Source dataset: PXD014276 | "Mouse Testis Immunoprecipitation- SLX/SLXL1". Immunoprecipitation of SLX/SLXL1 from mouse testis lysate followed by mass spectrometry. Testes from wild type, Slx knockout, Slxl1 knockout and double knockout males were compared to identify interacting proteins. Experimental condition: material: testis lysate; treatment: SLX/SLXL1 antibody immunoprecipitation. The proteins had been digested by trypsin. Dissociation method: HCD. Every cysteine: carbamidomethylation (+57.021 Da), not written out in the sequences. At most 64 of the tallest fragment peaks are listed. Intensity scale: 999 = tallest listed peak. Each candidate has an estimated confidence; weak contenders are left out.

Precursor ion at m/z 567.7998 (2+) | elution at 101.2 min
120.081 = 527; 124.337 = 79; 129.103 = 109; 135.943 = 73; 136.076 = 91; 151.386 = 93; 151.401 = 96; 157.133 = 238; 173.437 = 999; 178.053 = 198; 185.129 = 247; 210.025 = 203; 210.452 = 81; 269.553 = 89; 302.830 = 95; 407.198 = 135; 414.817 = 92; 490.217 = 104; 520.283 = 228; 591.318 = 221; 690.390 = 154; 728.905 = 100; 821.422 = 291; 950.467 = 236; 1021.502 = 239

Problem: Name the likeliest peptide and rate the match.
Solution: IAEMVALMEK (99%)

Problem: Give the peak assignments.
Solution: 129.103: y1-H2O+; 157.133: a2+; 185.129: b2+; 407.198: y3+; 520.283: y4+; 591.318: y5+; 690.390: y6+; 821.422: y7+; 950.467: y8+; 1021.502: y9+

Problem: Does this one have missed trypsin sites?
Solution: None were missed.

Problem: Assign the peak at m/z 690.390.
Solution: m/z 690.390 is y6+: the last 6 residues (VALMEK), charge 1+.

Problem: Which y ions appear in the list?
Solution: y3, y4, y5, y6, y7, y8 and y9.